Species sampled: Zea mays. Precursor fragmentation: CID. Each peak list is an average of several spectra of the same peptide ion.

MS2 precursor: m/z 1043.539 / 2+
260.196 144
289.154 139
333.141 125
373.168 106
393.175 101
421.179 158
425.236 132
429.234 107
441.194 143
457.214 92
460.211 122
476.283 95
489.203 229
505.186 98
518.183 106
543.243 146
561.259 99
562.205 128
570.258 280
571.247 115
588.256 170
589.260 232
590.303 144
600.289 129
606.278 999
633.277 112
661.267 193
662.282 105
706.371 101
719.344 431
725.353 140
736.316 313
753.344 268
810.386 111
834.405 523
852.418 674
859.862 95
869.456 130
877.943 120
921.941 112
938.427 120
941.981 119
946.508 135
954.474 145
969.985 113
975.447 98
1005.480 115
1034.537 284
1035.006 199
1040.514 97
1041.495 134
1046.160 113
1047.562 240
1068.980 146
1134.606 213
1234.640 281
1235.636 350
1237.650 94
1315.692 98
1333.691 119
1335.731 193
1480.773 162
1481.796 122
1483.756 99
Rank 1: FGQSSVFVTSTLLEN(deam)GGTLK
Conf.: 0.90
PTMs: deamidation on N15; Calculated mass: 2085.0630 Da; Stretches of unproven order: G2-Q3, S4-V6, T9-S10, T11-L13, N15-T18, L19-K20
Labelled peaks: 260.196 [y2], 333.141 [b3], 489.203 [b5-H2O], 588.256 [b6-H2O], 589.260 [b6-NH3], 590.303 [y6], 606.278 [b6], 719.344 [y7], 725.353 [a7], 736.316 [b7-NH3], 753.344 [b7], 834.405 [b8-H2O], 852.418 [b8], 969.985 [y19^2], 1034.537 [p-H2O^2], 1035.006 [p-NH3^2], 1040.514 [b10], 1234.640 [y12], 1235.636 [y12 M+1], 1315.692 [y13-H2O], 1333.691 [y13], 1480.773 [y14], 1481.796 [y14 M+1]